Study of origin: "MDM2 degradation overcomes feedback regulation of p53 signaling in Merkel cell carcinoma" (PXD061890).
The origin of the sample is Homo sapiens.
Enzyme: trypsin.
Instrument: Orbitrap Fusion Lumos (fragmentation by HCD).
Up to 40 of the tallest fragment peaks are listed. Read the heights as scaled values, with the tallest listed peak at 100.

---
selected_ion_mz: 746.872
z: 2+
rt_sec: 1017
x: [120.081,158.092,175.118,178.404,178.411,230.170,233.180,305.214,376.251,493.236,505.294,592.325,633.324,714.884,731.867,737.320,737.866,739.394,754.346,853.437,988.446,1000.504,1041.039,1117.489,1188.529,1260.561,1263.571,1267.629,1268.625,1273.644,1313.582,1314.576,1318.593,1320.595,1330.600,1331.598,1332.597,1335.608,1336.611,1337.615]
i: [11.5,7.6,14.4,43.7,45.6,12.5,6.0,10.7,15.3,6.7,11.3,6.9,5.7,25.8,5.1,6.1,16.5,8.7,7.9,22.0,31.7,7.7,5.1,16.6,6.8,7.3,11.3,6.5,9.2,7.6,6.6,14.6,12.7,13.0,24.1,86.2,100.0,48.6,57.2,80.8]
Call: [TMTpro]-AESFNFSSSGR (99%)
Monoisotopic mass: 1491.7279 Da; Share of listed intensity explained: 24%; Backbone bonds with an ion: 7 of 10; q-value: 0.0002; Protein: tRNA pseudouridine synthase Pus10 (PUS10, Q3MIT2); Location: 332-342; Measured neutral mass: 1491.729 Da; Residues whose order the peaks leave open: S7-G10
Peak assignments: 120.081 is Imm-F, 158.092 is y_1-NH3, 175.118 is y_1, 305.214 is tag ion, 376.251 is b_1, 493.236 is y_5, 505.294 is b_2, 592.325 is b_3, 737.320 is y_7-NH3, 737.866 is p-H2O++, 739.394 is b_4, 754.346 is y_7, 853.437 is b_5, 988.446 is y_9, 1000.504 is b_6, 1117.489 is y_10